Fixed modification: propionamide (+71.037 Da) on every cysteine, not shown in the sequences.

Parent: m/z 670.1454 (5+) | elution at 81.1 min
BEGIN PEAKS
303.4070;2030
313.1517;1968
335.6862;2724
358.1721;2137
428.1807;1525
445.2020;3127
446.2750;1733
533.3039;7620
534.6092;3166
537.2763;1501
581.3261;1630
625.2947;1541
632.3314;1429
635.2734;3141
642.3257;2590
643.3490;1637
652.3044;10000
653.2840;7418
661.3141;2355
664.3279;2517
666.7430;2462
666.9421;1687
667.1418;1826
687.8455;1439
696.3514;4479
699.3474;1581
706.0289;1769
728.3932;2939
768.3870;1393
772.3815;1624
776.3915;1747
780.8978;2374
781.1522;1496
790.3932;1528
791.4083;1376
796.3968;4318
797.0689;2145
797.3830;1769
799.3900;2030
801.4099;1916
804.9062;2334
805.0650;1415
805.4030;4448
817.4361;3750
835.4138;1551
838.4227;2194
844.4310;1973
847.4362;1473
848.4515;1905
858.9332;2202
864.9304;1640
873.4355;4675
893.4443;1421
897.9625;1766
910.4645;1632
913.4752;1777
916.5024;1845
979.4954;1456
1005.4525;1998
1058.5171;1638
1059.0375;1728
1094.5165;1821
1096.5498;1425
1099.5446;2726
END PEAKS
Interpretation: LNSVQSSERPLFLVHPIEGSTTVFHSLASR plus a calcium ion in place of two protons (+37.947 Da), site not determined
Probability correct: 40%
Observed mass: 3345.691 Da
Fragment annotation: 446.2750 -> y4, 533.3039 -> y5, 335.6862 -> y6^2, 817.4361 -> y7, 916.5024 -> y8, 696.3514 -> y13^2, 801.4099 -> y15^2, 534.6092 -> y15^3, 625.2947 -> b11^2, 804.9062 -> b14^2, 873.4355 -> b15^2, 687.8455 -> y13-NH3^2, 910.4645 -> y17-H2O^2, 796.3968 -> b14-NH3^2, 864.9304 -> b15-NH3^2, 666.7430 -> precursor-NH3^5, 666.9421 -> precursor-NH3^5 isotope, 667.1418 -> precursor-NH3^5 2nd isotope, 805.4030 -> b14^2 isotope

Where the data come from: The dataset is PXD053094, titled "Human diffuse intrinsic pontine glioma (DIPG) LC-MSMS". Organism of origin: Homo sapiens. Sample conditions: material: anti-Flag immunoprecipitate from whole-cell lysate; extract: Flag affinity pull-down, SDS-PAGE gel bands. Enzyme: trypsin. Acquisition details: instrument Q Exactive HF, fragmentation HCD.